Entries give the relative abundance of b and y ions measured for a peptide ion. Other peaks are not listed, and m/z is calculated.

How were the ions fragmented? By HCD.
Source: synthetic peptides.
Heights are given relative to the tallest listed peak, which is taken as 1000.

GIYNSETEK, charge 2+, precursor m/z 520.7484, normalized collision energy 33
147.113 | 141 (y1); 171.113 | 201 (b2); 276.155 | 106 (y2); 334.176 | 25 (b3); 377.203 | 380 (y3);
435.696 | 46 (y7^2); 506.246 | 119 (y4); 535.251 | 3 (b5); 593.278 | 541 (y5); 707.321 | 651 (y6);
870.384 | 1000 (y7)

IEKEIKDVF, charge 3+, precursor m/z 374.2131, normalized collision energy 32
166.086 | 1000 (y1); 243.134 | 149 (b2); 265.155 | 42 (y2); 371.229 | 104 (b3); 428.742 | 78 (b7^2);
439.753 | 51 (y7^2); 500.271 | 253 (b4); 508.277 | 194 (y4); 613.356 | 51 (b5); 621.361 | 37 (y5);
750.403 | 48 (y6); 856.477 | 49 (b7)

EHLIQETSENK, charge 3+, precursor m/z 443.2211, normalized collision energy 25
147.113 | 93 (y1); 239.119 | 68 (y4^2); 247.142 | 10 (b4^2); 261.156 | 310 (y2); 267.109 | 279 (b2);
289.643 | 158 (y5^2); 311.171 | 133 (b5^2); 354.164 | 9 (y6^2); 375.693 | 55 (b6^2); 380.193 | 770 (b3);
390.198 | 161 (y3); 418.193 | 28 (y7^2); 426.217 | 63 (b7^2); 477.230 | 1000 (y4); 493.277 | 695 (b4);
534.254 | 11 (b9^2); 578.278 | 881 (y5); 591.275 | 13 (b10^2); 621.336 | 328 (b5); 707.321 | 599 (y6);
750.378 | 222 (b6); 835.379 | 13 (y7)

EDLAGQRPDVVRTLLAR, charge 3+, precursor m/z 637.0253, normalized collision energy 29
175.119 | 177 (y1); 245.077 | 161 (b2); 358.161 | 94 (b3); 429.198 | 30 (b4); 464.309 | 1000 (y8^2);
570.348 | 114 (y10^2); 573.372 | 64 (y5); 668.852 | 49 (b12^2); 719.376 | 26 (b13^2); 740.939 | 26 (y13^2);
832.460 | 67 (b15^2); 867.979 | 126 (b16^2); 982.459 | 322 (b9)

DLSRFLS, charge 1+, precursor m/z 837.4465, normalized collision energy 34
106.050 | 14 (y1); 219.134 | 24 (y2); 229.118 | 266 (b2); 316.150 | 119 (b3); 366.202 | 21 (y3);
472.251 | 459 (b4); 522.303 | 57 (y4); 609.336 | 72 (y5); 619.320 | 188 (b5); 722.420 | 1000 (y6);
732.404 | 326 (b6)

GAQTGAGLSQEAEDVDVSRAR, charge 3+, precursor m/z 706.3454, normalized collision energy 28
129.066 | 134 (b2); 175.119 | 35 (y1); 246.156 | 11 (y2); 257.124 | 140 (b3); 294.682 | 28 (y5^2);
358.172 | 121 (b4); 401.730 | 49 (y7^2); 415.194 | 38 (b5); 459.244 | 28 (y8^2); 486.231 | 26 (b6);
489.289 | 9 (y4); 523.765 | 11 (y9^2); 543.252 | 6 (b7); 559.283 | 58 (y10^2); 588.358 | 109 (y5);
623.805 | 58 (y11^2); 656.336 | 14 (b8); 687.834 | 97 (y12^2); 703.385 | 11 (y6); 731.350 | 524 (y13^2);
787.892 | 151 (y14^2); 802.453 | 74 (y7); 816.403 | 811 (y15^2); 851.921 | 370 (y16^2); 871.427 | 34 (b10);
880.432 | 1000 (y17^2); 917.480 | 16 (y8); 930.956 | 940 (y18^2); 936.440 | 19 (b19^2); 994.985 | 47 (y19^2);
1000.469 | 7 (b11); 1046.522 | 8 (y9); 1117.560 | 9 (y10)

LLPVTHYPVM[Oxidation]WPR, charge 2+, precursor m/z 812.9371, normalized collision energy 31
175.119 | 104 (y1); 227.175 | 139 (b2); 272.172 | 55 (y2); 324.228 | 47 (b3); 331.205 | 52 (b6^2);
551.269 | 119 (y8^2); 601.792 | 210 (y9^2); 651.327 | 37 (y10^2); 699.853 | 1000 (y11^2); 756.395 | 77 (y12^2);
801.408 | 666 (y6); 824.466 | 67 (b7); 964.471 | 359 (y7); 1101.530 | 216 (y8); 1301.646 | 42 (y10);
1398.699 | 123 (y11)

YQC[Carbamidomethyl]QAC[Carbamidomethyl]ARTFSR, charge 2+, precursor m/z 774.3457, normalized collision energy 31
175.119 | 861 (y1); 262.151 | 189 (y2); 292.129 | 1000 (b2); 409.219 | 153 (y3); 452.160 | 375 (b3);
484.740 | 116 (y8^2); 510.267 | 389 (y4); 548.769 | 141 (y9^2); 580.218 | 74 (b4); 628.785 | 385 (y10^2);
651.255 | 96 (b5); 692.814 | 247 (y11^2); 1038.424 | 137 (b8); 1139.472 | 105 (b9); 1256.562 | 79 (y10);
1373.573 | 325 (b11)

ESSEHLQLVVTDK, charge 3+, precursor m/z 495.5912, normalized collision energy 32
147.113 | 290 (y1); 217.082 | 54 (b2); 231.632 | 47 (y4^2); 262.140 | 292 (y2); 281.166 | 50 (y5^2);
363.187 | 574 (y3); 462.256 | 1000 (y4); 526.809 | 165 (y9^2); 561.324 | 389 (y5); 591.330 | 44 (y10^2);
612.317 | 26 (b11^2); 634.846 | 153 (y11^2); 674.408 | 264 (y6); 678.362 | 142 (y12^2); 683.299 | 77 (b6);
802.467 | 59 (y7); 811.358 | 27 (b7); 915.551 | 41 (y8)

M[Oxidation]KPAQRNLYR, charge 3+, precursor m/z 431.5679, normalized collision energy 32
175.119 | 664 (y1); 276.138 | 34 (b2); 425.238 | 31 (y6^2); 460.757 | 53 (y7^2); 509.283 | 1000 (y8^2);
565.309 | 34 (y4); 573.331 | 44 (y9^2)